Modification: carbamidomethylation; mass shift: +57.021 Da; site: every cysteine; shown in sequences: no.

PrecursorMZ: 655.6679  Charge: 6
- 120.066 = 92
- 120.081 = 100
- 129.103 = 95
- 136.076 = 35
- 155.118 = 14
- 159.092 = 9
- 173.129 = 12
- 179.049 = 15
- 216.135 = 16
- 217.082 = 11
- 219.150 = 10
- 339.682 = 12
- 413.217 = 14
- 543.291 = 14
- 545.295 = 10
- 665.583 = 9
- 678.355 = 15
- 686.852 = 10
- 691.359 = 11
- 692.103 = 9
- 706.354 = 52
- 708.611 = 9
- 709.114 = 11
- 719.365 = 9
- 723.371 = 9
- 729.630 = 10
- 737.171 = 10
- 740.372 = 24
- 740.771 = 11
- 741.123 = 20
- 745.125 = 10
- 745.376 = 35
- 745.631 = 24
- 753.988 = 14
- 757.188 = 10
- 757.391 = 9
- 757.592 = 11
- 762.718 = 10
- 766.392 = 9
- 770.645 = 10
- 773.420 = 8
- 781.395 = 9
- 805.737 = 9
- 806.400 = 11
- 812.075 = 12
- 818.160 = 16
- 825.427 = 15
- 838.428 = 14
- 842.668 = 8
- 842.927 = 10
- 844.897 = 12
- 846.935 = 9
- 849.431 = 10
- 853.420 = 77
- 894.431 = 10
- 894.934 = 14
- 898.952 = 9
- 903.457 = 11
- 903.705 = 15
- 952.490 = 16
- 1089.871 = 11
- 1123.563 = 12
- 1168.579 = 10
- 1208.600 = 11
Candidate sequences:
#1 DLRGTYFVSESKISNDSNSLKETARGTYFVKDSLT [0.90]
Mods: none; Chemical formula: C171H270N46O60; Error: +3.7 ppm; Matched intensity: 43%; Bonds covered: 8 of 34; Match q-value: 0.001; Protein match: Kinesin-like protein KIF20B isoform X1 (LOC113499871, A0A7E5W7P1); Protein positions: 774-808; Organism: Trichoplusia ni; Neutral mass: 3927.964 Da; Residues the ladder does not order: D1-T5, S9-N15, D16-K21, E22-F29, V30-L34
Assignments:
120.07,y1
120.08,imm F
136.08,imm Y
216.14,internal SK
217.08,internal SE
543.29,b5
545.30,y5-H2O
678.36,a6
706.35,b6
781.40,b21+++
825.43,a7
849.43,b15++
853.42,b7
952.49,b8
1089.87,b29+++
1208.60,y22-NH3++

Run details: This sample is of Trichoplusia ni origin. Proteins were digested with Asp-N. The peptide ions were fragmented by HCD; the mass spectrometer was Orbitrap Exploris 480.